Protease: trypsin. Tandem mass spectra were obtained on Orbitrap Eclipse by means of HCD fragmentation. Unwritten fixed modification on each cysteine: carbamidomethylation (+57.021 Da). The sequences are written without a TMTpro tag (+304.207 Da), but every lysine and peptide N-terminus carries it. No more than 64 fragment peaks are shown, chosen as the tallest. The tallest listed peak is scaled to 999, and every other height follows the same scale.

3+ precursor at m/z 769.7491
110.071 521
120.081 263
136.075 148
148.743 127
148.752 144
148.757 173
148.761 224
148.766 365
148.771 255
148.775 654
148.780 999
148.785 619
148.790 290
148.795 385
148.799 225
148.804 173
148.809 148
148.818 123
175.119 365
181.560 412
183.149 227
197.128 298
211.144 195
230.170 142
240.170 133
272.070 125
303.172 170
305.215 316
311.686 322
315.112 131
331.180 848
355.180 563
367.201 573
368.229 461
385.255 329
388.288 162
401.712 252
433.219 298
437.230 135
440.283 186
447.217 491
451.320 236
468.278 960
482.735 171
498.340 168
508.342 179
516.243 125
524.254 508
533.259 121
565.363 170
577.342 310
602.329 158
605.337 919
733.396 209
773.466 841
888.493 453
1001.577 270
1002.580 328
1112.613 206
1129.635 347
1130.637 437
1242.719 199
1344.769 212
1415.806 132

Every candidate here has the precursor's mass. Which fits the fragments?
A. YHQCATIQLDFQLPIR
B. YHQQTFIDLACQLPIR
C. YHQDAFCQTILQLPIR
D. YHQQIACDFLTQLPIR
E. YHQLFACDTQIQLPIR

YHQCATIQLDFQLPIR, choice A. Number of matched b and y ions: 16 for A, 8 for B, 8 for C, 8 for D and 8 for E.

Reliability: 99%
Marked peaks: 110.071 -> immonium H, 120.081 -> immonium F, 136.075 -> immonium Y, 175.119 -> y_1, 183.149 -> LP-CO internal, 211.144 -> LP internal, 303.172 -> b_2^2+, 305.215 -> intact tag, 367.201 -> b_3^2+, 368.229 -> y_3-NH3, 385.255 -> y_3, 440.283 -> a_1, 447.217 -> b_4^2+, 468.278 -> b_1, 482.735 -> b_5^2+, 498.340 -> y_4, 524.254 -> b_6-H2O^2+, 533.259 -> b_6^2+, 577.342 -> a_2, 605.337 -> b_2, 733.396 -> b_3, 773.466 -> y_6, 888.493 -> y_7, 1001.577 -> y_8, 1002.580 -> y_8 isotope, 1112.613 -> y_9-NH3, 1129.635 -> y_9, 1130.637 -> y_9 isotope, 1242.719 -> y_10